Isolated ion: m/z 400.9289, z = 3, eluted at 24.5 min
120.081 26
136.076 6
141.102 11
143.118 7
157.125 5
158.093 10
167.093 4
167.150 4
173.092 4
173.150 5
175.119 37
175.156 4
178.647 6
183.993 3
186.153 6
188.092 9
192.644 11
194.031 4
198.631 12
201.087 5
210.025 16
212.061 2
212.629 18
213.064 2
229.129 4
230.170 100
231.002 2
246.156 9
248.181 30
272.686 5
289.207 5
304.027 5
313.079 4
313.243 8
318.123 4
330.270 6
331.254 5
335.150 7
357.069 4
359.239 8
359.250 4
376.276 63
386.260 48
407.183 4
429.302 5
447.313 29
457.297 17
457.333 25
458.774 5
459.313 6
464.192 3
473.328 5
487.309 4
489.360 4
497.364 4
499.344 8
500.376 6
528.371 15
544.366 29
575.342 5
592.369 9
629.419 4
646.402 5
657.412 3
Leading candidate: VK[+229.1629]AEPAK[+229.1629]
Estimated probability: 95%
Could also be: none close
Formula: C49[13C]8H99N11[15N]2O14 | Calculated mass: 1199.7644 Da | Precursor error: +0.4 ppm | Intensity explained: 39% | Cleavages seen: 5 of 6 | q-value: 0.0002 | Protein match: Phosphoglycerate kinase 1 (Pgk1, P09411) | Location: 140-146 | Taxon: Mus musculus | Order not fixed by the main ion series: V1-K2
What each peak is:
120.081 26 unknown
136.076 6 unknown
141.102 11 unknown
143.118 7 unknown
157.125 5 unknown
158.093 10 unknown
167.093 4 unknown
167.150 4 unknown
173.092 4 unknown
173.150 5 unknown
175.119 37 unknown
175.156 4 unknown
178.647 6 unknown
183.993 3 unknown
186.153 6 unknown
188.092 9 unknown
192.644 11 unknown
194.031 4 unknown
198.631 12 unknown
201.087 5 unknown
210.025 16 unknown
212.061 2 unknown
212.629 18 unknown
213.064 2 unknown
229.129 4 unknown
230.170 100 whole tag
231.002 2 unknown
246.156 9 unknown
248.181 30 unknown
272.686 5 y3^2+
289.207 5 unknown
304.027 5 unknown
313.079 4 unknown
313.243 8 unknown
318.123 4 unknown
330.270 6 unknown
331.254 5 unknown
335.150 7 unknown
357.069 4 unknown
359.239 8 unknown
359.250 4 y1-NH3
376.276 63 y1
386.260 48 unknown
407.183 4 unknown
429.302 5 y2-H2O
447.313 29 y2
457.297 17 unknown
457.333 25 b2
458.774 5 unknown
459.313 6 unknown
464.192 3 unknown
473.328 5 unknown
487.309 4 unknown
489.360 4 unknown
497.364 4 unknown
499.344 8 unknown
500.376 6 a3
528.371 15 b3
544.366 29 y3
575.342 5 unknown
592.369 9 unknown
629.419 4 a4
646.402 5 unknown
657.412 3 b4

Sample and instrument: Biological source: Mus musculus. Recorded for this sample: material: liver. Digestion enzyme: trypsin. Instrument used: Q Exactive HF.